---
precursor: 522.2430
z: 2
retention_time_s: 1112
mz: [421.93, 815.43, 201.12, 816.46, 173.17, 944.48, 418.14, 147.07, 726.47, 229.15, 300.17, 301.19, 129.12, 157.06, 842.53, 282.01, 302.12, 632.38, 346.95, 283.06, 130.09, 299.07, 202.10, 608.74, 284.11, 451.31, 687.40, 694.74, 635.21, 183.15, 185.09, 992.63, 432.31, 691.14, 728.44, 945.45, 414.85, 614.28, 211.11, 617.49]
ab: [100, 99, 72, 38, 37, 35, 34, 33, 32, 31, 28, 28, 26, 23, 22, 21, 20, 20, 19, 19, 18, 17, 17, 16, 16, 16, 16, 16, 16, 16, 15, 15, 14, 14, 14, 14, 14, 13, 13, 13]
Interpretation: VESNYFER
Certainty: 0.99
Formula: C46H66N12O16
Precursor error: -0.5 ppm
Explained intensity: 35%
Bond coverage: 5 of 7
Protein match: Probable pectate lyase C (Ccel_2243, B8I4T1)
Protein positions: 274-281
Taxon: Ruminiclostridium cellulolyticum
Neutral mass: 1042.471 Da
Labelled peaks:
157.06 y1-H2O
201.12 a2
211.11 b2-H2O
229.15 b2
451.31 y3
614.28 y4
728.44 y5
815.43 y6
816.46 y6 iso1
944.48 y7
945.45 y7 iso1

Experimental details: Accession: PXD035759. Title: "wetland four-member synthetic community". Recorded for this sample: organism: Ruminiclostridium cellulolyticum + Desulfovibrio vulgaris + Methanospirillum hungatei + Methanosaeta concilii; strain: H10 + Hildenborough + JF-1 + GP6; material: cells (quad-culture cell pellet); medium: modified VM medium with 10 g/L cellulose. The proteins underwent trypsin digestion. How were the spectra acquired? On LTQ Orbitrap Elite, using HCD. Fragments were measured at unit resolution, so match them within 0.5 m/z.